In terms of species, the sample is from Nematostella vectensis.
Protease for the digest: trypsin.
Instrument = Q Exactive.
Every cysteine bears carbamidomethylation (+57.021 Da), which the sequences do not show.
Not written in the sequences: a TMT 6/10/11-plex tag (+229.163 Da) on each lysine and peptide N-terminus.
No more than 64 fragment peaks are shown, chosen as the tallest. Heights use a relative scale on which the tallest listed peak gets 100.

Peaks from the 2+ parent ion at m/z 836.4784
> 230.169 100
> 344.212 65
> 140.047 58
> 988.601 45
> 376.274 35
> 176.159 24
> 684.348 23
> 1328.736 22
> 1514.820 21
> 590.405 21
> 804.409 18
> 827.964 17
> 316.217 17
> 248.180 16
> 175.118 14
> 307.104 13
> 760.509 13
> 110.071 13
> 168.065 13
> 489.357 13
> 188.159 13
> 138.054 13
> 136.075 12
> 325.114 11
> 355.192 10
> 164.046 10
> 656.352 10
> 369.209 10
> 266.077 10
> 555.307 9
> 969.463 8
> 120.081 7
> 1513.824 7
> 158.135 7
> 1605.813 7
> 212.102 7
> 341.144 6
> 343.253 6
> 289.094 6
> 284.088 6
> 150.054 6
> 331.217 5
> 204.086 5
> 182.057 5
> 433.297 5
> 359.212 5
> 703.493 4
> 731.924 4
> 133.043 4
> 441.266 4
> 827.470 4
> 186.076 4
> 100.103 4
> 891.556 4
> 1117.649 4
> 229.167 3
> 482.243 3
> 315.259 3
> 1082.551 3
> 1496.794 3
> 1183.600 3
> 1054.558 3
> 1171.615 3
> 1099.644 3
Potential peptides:
  NPNEPMGITLK [99%]
Modified residues: only the fixed ones
Molecular formula: C68[13C]8H128N16[15N]2O21S
Theoretical neutral mass: 1670.9431 Da
Precursor mass error: -0.5 ppm
From protein: Peripheral plasma membrane protein CASK (NEMVEDRAFT_v1g209174, A7SAA1)
Organism: Nematostella vectensis
Neutral mass: 1670.942 Da
Fragment ions: 230.169 whole tag, 316.217 a1, 341.144 internal PNE, 344.212 b1, 376.274 y1, 441.266 b2, 489.357 y2, 555.307 b3, 590.405 y3, 656.352 a4, 684.348 b4, 703.493 y4, 760.509 y5, 827.470 prec-H2O(2+), 827.964 prec-NH3(2+), 891.556 y6, 969.463 b7, 988.601 y7, 1054.558 a8, 1082.551 b8, 1099.644 y8-H2O, 1117.649 y8, 1183.600 b9, 1328.736 y10